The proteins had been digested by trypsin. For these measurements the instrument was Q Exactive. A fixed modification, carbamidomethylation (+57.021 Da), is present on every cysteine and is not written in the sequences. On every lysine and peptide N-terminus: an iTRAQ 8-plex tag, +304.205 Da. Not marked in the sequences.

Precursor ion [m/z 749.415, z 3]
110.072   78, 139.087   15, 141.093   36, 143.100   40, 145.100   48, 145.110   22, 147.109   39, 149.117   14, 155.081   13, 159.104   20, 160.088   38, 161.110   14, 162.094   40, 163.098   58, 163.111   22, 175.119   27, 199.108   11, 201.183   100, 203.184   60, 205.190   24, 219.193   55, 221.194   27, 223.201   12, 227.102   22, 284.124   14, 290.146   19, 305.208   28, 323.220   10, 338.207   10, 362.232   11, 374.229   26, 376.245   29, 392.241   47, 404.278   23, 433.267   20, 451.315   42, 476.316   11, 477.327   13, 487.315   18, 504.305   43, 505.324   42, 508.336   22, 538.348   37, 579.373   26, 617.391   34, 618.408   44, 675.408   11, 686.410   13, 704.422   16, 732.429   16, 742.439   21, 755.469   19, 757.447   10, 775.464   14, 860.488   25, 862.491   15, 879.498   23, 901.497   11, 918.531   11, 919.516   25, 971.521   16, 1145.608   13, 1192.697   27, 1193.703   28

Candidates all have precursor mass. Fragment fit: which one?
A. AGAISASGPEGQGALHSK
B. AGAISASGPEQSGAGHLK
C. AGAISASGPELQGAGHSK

AGAISASGPELQGAGHSK, labeled C. Totals of matched b and y ions: 13 for A, 10 for B and 15 for C.

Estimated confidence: firm
Interpreted peaks:
m/z 110.07: immonium H
m/z 284.12: GPE internal
m/z 338.21: y3++
m/z 376.25: b1
m/z 433.27: b2
m/z 451.32: y1
m/z 476.32: a3
m/z 504.31: b3
m/z 538.35: y2
m/z 617.39: b4
m/z 675.41: y3
m/z 686.41: b5-H2O
m/z 704.42: b5
m/z 732.43: y4
m/z 757.45: b6-H2O
m/z 775.46: b6
m/z 860.49: y6
m/z 862.49: b7
m/z 901.50: b8-H2O
m/z 919.52: b8
m/z 971.52: y7-NH3
m/z 1145.61: b10